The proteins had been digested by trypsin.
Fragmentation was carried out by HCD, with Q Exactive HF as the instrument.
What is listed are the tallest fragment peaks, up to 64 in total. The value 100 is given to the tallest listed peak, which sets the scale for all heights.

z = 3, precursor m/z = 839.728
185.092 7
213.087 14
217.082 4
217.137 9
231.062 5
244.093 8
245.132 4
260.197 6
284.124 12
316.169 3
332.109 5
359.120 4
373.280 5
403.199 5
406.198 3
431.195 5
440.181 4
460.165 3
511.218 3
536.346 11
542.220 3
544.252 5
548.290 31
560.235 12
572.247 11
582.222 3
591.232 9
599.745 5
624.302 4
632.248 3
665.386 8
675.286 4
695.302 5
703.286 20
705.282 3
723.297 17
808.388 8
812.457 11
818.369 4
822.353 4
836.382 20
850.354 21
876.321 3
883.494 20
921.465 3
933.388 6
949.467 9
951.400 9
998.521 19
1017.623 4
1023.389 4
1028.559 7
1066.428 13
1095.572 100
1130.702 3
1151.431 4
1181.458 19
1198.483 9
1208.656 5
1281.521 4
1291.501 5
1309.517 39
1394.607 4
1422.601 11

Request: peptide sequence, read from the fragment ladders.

With a charge of 3+, the precursor at m/z 839.728 amounts to 2516.162 Da as a neutral molecule.

y-ion ladder, read starting at the C-terminus, from H2O plus a proton (19.018):
y2 260.197: +241.179 = a mass that would fit K + L/I
y3 373.280: +113.083 = L/I
y4 536.346: +163.066 = Y
y5 665.386: +129.040 = E
y6 812.457: +147.071 = F
y7 883.494: +71.037 = A
y8 998.521: +115.027 = D
y9 1095.572: +97.051 = P
y10 1208.656: +113.084 = L/I
Mass difference, last y ion to MH+: 1308.51 = residues not identified by this step

b series, read from the N-terminus, beginning at a proton (1.007):
b 572.247: +571.240 = residues not identified by this step
b 703.286: +131.039 = M
b 850.354: +147.068 = F
b 951.400: +101.046 = T
b 1066.428: +115.028 = D
b 1181.458: +115.030 = D
b 1309.517: +128.059 = Q
b 1422.601: +113.084 = L/I

Result: [571.240 Da]MFTDDQLPDAFEYL[241.179 Da], incomplete where a mass is shown. L stands for leucine or isoleucine, which have the same mass.

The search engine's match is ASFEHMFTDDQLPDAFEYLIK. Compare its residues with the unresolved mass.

ASFEH weighs 571.239, for the gap of 571.240.
IK weighs 241.179, for the gap of 241.179.
Its calculated mass is 2516.157 Da, and the precursor gives 2516.162.

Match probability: 0.99
Annotated peaks:
  260.197 y2
  373.280 y3
  536.346 y4
  665.386 y5
  812.457 y6
  883.494 y7
  998.521 y8
  1095.572 y9
  548.290 y9²⁺
  1208.656 y10
  572.247 b5
  703.286 b6
  850.354 b7
  951.400 b8
  1066.428 b9
  1181.458 b10
  591.232 b10²⁺
  1309.517 b11
  1422.601 b12
  933.388 b8-H2O
  582.222 b10-H2O²⁺
  1291.501 b11-H2O
  544.252 a5
  1281.521 a11
  1394.607 a12
  185.092 int PD-CO
  213.087 int PD
  217.082 int TD
  231.062 int DD
  244.093 int DQ
  284.124 int PDA
  332.109 int TDD
  359.120 int DDQ
  406.198 int EYL
  431.195 int PDAF
  440.181 int FEY
  460.165 int TDDQ
  511.218 int AFEY
  560.235 int PDAFE
  723.297 int PDAFEY